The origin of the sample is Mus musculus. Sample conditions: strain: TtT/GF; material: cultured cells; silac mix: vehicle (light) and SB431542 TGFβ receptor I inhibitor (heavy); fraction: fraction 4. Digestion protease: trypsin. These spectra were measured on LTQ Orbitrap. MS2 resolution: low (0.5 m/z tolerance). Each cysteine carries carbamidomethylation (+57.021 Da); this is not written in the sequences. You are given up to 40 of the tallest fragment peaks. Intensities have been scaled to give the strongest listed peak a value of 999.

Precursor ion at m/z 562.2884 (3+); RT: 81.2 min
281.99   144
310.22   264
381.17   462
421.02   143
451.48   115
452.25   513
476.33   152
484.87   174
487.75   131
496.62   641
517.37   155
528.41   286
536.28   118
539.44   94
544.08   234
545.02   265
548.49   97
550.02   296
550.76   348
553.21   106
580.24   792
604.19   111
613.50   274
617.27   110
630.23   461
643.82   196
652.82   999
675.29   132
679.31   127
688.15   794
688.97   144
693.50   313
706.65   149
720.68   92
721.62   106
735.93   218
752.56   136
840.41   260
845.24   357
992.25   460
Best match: QMEQISQFLQAAER[Label:13C(6)] (almost certain, 99%)
PTMs: a heavy SILAC label on R14
Elemental formula: C65[13C]6H115N21O24S
Calculated mass: 1683.8346 Da
Mass error: +5.2 ppm
Bonds covered: 8 of 13
Measured neutral mass: 1683.843 Da
Stretches of unproven order: Q1-I5, E13-R14
Identified fragments: y2+ +ER[Label:13C(6)] (310.22); y3+ +A (381.17); y4+ +A (452.25); y5+ +Q (580.24); y6+ +L (693.50); y7+ +F (840.41); y7++ (421.02); y8++ +Q (484.87); y9++ +S (528.41); b5+ (630.23); b7+ +SQ (845.24); b8+ +F (992.25); b8++ (496.62); b9++ +L (553.21); b10++ +Q (617.27); b11++ +A (652.82); b12++ +A (688.15); y6-H2O+ (675.29); b8-H2O++ (487.75); b11-H2O++ (643.82); b12-H2O++ (679.31)